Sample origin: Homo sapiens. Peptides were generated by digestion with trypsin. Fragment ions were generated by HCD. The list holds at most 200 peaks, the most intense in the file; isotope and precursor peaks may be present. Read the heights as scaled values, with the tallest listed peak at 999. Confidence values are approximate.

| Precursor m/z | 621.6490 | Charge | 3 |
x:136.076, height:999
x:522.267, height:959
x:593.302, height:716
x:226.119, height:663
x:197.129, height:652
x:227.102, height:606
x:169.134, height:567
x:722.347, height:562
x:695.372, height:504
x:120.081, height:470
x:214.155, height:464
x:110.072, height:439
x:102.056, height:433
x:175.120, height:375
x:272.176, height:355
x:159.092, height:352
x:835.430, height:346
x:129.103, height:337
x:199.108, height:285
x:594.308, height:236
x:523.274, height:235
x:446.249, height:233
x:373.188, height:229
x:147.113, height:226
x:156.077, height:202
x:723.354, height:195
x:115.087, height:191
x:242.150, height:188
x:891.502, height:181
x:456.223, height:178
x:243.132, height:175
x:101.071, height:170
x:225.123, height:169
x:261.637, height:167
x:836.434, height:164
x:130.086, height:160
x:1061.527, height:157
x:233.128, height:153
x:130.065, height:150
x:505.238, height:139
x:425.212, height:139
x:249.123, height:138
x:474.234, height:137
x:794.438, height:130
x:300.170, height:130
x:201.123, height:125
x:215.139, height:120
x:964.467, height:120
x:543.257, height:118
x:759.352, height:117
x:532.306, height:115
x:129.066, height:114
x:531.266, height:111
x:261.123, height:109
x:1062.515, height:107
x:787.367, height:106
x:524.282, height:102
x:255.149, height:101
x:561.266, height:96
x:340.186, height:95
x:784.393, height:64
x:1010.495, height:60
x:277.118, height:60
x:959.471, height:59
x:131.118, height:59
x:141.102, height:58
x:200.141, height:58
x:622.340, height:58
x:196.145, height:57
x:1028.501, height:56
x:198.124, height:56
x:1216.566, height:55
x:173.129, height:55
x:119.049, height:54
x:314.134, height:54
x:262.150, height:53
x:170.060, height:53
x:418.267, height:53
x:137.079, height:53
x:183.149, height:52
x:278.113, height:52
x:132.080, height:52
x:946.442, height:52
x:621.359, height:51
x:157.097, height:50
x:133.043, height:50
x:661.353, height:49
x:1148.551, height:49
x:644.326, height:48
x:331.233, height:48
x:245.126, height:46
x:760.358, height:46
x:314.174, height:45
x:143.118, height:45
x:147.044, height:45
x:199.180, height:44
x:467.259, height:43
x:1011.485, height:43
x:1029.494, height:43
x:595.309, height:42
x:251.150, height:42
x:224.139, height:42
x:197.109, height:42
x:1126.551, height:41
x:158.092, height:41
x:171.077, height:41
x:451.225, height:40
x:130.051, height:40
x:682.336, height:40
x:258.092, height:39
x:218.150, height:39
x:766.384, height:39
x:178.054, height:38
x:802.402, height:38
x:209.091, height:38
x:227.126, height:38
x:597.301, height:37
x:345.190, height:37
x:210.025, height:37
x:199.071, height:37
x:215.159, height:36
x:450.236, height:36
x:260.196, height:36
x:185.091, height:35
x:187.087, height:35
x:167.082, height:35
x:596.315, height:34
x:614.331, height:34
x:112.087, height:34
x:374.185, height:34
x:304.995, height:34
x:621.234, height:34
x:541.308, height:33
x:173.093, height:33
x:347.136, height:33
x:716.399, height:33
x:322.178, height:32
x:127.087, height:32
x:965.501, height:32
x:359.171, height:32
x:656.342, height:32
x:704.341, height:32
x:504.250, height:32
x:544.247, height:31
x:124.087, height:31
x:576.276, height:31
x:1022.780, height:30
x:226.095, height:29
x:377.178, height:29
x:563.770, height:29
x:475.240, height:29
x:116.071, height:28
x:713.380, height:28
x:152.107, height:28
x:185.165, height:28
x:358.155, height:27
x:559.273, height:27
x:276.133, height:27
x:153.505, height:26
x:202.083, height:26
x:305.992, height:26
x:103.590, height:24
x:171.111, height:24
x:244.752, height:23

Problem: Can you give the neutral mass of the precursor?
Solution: From (m/z − 1.00728) × 3 we get 1861.925 Da.

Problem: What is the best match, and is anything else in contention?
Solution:
1. QLPQFTSPELEAPYSR, probability 0.99

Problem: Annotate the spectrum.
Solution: immonium Y = 136.076, y4 = 522.267, y5 = 593.302, y6 = 722.347, immonium F = 120.081, a2 = 214.155, immonium E = 102.056, y1 = 175.120, y7 = 835.430, y5 iso1 = 594.308, y4 iso1 = 523.274, PQF internal = 373.188, y6 iso1 = 723.354, b2 = 242.150, a1 = 101.071, b2-NH3 = 225.123, y4²⁺ = 261.637, y7 iso1 = 836.434, y9 = 1061.527, y4-NH3 = 505.238, y3 = 425.212, y8-NH3²⁺ = 474.234, y8 = 964.467, y9²⁺ = 531.266, y4 iso2 = 524.282, PQFTS internal = 561.266, PEL internal = 340.186, b7-H2O = 784.393, b9-H2O = 1010.495, b9 = 1028.501, SPE internal = 314.134, y2 = 262.150, immonium Y iso1 = 137.079, y10 = 1148.551, y2-NH3 = 245.126, b4 = 467.259, b9-NH3 = 1011.485, y5 iso2 = 595.309, b2-H2O = 224.139, y1-NH3 = 158.092, b7 = 802.402, b5-NH3 = 597.301, a2 iso1 = 215.159, b4-NH3 = 450.236, b5 = 614.331, immonium R-NH3 = 112.087, b3-NH3 = 322.178, QFT-H2O internal = 359.171, y6-H2O = 704.341, y4-H2O = 504.250, y5-NH3 = 576.276, QFT internal = 377.178

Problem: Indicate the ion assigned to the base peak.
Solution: The identity of the m/z 136.076 peak is immonium Y: the immonium ion of tyrosine.

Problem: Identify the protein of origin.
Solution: Vacuolar fusion protein MON1 homolog B (MON1B, Q7L1V2), residues 426 to 441.

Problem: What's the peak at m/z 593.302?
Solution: What appears at m/z 593.302 is y5, namely the last 5 residues (APYSR), charge 1+.